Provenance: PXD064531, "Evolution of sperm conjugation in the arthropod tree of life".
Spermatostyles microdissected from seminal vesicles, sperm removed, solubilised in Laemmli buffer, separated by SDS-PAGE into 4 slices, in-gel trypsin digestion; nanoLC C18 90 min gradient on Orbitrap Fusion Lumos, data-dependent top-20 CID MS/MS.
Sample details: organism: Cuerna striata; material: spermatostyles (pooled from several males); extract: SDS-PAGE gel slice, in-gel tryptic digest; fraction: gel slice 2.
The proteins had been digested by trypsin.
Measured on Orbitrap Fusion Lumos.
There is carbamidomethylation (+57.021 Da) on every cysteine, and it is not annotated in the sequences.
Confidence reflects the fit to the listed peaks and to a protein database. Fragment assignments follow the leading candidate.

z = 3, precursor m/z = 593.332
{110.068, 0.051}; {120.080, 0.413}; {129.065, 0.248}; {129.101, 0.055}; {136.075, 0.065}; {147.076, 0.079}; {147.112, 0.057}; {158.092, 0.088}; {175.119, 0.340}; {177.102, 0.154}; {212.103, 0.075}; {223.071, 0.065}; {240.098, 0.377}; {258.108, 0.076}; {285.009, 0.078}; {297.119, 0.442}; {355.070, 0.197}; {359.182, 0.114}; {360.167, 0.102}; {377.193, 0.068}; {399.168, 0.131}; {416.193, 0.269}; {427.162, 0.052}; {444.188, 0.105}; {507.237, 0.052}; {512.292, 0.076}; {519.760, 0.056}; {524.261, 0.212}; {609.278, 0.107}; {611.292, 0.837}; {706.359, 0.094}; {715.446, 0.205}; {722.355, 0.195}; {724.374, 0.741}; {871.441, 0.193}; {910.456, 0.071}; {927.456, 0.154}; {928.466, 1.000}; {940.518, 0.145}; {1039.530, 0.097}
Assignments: y1 +R (175.119), y7 (715.446), b6 (722.355), y1-17 (158.092)
Top candidate: HDIIENIDIGGVTLLR
Conf.: about even, 60%
Alternative assignments: other (about even, 40%)
Neutral mass: 1776.974 Da